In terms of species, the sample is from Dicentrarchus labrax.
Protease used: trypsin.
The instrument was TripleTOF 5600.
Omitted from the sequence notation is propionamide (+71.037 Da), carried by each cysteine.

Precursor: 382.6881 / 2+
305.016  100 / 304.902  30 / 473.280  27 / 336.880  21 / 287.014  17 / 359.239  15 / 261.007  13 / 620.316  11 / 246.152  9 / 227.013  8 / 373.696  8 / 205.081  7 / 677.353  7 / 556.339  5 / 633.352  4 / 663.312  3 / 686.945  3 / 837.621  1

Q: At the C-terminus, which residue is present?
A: Arginine (R).

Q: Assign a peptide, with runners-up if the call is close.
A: SGM[+15.9949]NIAR
P(correct): 0.99

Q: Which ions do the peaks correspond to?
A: 246.15 (y2), 359.24 (y3), 473.28 (y4), 620.32 (y5)

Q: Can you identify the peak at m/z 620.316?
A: m/z 620.316 is labelled y5, which refers to the last 5 residues (MNIAR), charge 1+.

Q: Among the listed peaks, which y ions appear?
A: y2, y3, y4 and y5.

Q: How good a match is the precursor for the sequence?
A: Referenced to the computed m/z of 382.6896, the error is -4.0 ppm.